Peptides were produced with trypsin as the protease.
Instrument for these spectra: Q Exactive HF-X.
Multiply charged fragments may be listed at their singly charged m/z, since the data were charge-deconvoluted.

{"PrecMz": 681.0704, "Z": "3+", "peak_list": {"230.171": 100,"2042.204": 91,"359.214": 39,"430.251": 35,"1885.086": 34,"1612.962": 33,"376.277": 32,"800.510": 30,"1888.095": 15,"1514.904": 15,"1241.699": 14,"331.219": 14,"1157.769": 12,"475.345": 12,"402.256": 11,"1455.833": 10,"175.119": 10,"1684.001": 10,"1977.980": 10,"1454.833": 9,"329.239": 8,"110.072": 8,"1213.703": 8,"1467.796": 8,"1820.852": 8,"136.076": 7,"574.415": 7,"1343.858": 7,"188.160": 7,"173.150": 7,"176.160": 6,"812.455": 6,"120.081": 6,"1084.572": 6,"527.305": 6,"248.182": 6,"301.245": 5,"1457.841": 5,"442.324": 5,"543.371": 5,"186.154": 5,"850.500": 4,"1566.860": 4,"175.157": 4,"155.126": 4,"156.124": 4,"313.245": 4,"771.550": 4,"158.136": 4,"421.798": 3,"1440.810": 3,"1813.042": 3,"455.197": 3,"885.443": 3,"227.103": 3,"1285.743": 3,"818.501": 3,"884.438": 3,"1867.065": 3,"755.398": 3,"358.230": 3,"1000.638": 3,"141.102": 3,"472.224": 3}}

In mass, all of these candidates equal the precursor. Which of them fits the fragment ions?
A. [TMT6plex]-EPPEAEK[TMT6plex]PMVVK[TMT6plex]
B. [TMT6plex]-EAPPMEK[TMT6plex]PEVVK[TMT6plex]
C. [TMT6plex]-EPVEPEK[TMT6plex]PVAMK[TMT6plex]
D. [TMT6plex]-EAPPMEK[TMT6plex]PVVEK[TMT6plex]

Candidate B. Compare the matched b and y ions: 6 for A, 14 for B, 2 for C and 10 for D.

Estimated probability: 99%
Assigned peaks: 230.171 cleaved tag | 359.214 b1 | 430.251 b2 | 376.277 y1 | 800.510 y5 | 1514.904 y9 | 1241.699 b7 | 331.219 a1 | 1157.769 y6 | 475.345 y2 | 402.256 a2 | 1213.703 a7 | 1467.796 b9 | 574.415 y3 | 812.455 int(PPMEK[TMT6plex]) | 527.305 b3 | 1566.860 b10 | 455.197 int(PPME) | 885.443 b6+i | 884.438 b6 | 755.398 b5